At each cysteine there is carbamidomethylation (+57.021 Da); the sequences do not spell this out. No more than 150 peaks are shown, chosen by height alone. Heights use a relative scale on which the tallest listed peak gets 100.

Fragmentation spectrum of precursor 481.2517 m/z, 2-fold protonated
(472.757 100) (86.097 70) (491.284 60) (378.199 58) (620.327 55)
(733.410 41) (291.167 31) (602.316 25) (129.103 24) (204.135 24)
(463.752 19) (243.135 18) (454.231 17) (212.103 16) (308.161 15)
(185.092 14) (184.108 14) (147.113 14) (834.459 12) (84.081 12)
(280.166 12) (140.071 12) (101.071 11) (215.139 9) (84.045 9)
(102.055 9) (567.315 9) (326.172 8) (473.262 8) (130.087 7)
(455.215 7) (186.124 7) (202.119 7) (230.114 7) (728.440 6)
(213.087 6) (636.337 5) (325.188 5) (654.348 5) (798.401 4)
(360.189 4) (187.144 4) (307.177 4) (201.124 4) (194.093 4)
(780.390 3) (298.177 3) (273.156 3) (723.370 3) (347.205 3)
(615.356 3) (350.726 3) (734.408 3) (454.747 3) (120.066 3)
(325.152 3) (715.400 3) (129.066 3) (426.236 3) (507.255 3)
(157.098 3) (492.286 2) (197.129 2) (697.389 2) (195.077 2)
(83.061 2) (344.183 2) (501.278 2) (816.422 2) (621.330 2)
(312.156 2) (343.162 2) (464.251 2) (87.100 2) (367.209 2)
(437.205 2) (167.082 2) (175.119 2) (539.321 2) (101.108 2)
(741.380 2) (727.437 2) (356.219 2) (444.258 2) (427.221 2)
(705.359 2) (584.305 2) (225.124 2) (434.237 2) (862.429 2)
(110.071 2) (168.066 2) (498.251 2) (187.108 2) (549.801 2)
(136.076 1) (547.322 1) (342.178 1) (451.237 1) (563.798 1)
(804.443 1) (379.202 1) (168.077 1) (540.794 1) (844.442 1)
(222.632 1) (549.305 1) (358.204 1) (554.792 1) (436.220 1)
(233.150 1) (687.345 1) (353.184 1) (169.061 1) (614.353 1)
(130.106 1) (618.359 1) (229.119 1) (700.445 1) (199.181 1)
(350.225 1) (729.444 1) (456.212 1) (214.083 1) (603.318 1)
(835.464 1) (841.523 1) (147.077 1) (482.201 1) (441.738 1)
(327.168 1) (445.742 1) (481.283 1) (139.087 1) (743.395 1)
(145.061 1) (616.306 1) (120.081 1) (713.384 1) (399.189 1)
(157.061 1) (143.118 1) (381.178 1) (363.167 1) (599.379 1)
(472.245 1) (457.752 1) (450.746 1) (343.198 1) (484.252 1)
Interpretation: [Acetyl]-WIEKESK
Certainty: 98%
Marked peaks:
  86.097 L/I immonium
  491.284 y4
  620.327 y5
  733.410 y6
  602.316 y5-H2O
  129.103 y1-H2O
  243.135 internal-IE
  147.113 y1
  84.081 K-NH3 immonium
  215.139 internal-IE-CO
  84.045 E-H2O immonium
  102.055 E immonium
  130.087 y1-NH3
  734.408 y6 iso1
  715.400 y6-H2O
  492.286 y4 iso1
  621.330 y5 iso1
  87.100 L/I immonium iso1
  367.209 y6^2
  101.108 K immonium
  225.124 internal-IE-H2O
  342.178 b2
  358.204 y6-H2O^2
  130.106 y1-H2O iso1
  603.318 y5-H2O iso1
  472.245 precursor-H2O^2

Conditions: Origin (species): Borreliella burgdorferi. Recorded for this sample: run type: fraction series; strain: B31-5A4; extract: total proteome, high pH reversed-phase fractionation; fraction: fraction 9.